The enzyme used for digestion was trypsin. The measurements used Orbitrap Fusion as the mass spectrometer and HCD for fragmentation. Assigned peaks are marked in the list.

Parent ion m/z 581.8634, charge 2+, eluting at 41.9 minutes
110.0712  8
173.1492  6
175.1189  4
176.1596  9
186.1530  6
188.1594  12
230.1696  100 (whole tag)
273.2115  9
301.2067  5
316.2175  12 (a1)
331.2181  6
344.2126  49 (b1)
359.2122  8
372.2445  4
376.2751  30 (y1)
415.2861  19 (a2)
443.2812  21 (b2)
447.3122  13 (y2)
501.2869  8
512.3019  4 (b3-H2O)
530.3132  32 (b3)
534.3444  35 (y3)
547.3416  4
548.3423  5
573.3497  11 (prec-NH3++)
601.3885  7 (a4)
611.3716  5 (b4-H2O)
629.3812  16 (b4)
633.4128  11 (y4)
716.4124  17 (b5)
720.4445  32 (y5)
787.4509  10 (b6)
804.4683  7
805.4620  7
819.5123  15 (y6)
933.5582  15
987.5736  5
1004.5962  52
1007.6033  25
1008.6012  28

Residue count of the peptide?
7 residues long.

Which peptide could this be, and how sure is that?
(tmt)-NVSVSAK(tmt) [0.99]

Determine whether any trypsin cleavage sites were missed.
No missed cleavages.

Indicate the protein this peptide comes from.
Nuclear pore complex protein Nup98-Nup96 (Nup98-96, Q9VCH5), residues 1728 to 1734 (other genes whose proteins hold it: 2).